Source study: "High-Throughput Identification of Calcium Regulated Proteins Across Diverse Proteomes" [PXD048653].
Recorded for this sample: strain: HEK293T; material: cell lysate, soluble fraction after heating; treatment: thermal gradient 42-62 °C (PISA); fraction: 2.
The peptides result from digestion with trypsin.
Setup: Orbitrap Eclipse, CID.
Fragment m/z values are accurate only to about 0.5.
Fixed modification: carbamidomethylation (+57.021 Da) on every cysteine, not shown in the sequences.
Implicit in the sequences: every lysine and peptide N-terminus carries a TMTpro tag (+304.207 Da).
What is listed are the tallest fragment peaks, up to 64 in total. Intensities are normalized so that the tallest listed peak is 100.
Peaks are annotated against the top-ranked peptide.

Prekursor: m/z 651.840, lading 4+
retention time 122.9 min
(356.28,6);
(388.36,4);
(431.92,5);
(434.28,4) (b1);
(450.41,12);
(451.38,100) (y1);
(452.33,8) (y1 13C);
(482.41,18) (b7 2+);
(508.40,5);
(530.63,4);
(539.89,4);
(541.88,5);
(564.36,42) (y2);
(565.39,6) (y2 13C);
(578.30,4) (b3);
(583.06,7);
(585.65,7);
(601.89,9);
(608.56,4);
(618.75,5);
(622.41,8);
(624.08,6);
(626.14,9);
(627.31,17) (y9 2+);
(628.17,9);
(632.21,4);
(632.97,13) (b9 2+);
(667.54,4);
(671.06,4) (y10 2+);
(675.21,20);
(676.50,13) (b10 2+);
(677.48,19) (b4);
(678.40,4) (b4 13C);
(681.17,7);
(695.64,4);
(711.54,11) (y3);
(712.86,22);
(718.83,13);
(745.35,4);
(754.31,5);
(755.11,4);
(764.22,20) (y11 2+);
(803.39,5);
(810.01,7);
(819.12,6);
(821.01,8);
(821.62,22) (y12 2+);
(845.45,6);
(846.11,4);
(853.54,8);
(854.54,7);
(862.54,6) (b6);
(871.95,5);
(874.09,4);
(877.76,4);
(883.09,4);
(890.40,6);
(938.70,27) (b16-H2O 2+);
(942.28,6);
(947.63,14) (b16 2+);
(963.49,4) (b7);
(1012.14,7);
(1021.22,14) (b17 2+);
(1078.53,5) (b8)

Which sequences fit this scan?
{"ESGVGQTDWSGVEAGEFLK": "confident"}

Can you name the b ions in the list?
b1, b3, b4, b6, b7, b8, b9, b10, b16 and b17.